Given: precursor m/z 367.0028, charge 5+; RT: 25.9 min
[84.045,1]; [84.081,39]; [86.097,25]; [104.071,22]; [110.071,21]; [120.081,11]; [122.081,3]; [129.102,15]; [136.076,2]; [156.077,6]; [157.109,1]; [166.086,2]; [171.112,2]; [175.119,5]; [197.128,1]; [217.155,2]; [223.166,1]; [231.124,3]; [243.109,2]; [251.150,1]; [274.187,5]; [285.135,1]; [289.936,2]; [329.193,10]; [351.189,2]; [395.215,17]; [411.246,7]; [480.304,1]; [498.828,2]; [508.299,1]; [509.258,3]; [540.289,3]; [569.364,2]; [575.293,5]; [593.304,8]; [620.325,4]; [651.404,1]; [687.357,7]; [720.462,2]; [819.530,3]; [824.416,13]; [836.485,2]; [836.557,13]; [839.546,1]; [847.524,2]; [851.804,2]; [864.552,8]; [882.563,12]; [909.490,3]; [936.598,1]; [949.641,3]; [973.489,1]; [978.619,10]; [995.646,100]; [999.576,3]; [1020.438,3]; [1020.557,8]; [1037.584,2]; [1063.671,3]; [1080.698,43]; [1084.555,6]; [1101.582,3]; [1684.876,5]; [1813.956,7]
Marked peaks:
imm. K-NH3: 84.08
imm. L/I: 86.10
imm. H: 110.07
y6: 824.42
imm. F: 120.08
y3: 411.25
y5: 687.36
y13-H2O: 1684.88
y2: 274.19
y1: 175.12
y4: 540.29
imm. E-H2O: 84.05
y1-H2O: 157.11
Ranking:
  KDRQHTLKHFEHVR - very likely
Calculated monoisotopic mass: 1829.9761 Da | Explained intensity: 28% | Backbone bonds with an ion: 6 of 13 | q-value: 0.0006 | Protein: Amyloid-beta precursor protein (APP, P05067) | Location: 503-516 | Taxon: Homo sapiens | Measured neutral mass: 1829.978 Da

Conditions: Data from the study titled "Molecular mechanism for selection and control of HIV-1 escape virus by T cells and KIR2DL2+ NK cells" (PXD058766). Species in the dataset: Homo sapiens and Human immunodeficiency virus 1. Experimental condition: strain: CD4.221-C*12:02; material: B lymphoblastoid cells; treatment: HIV-1 NL4-3 PolV472A infection; genotype: virus Pol V472A mutant; time: 3 days post infection; extract: HLA class I peptides (W6/32 immunoprecipitation); fraction: even fraction pool. Digestion: none; peptides measured without protease treatment. Acquired on Q Exactive HF.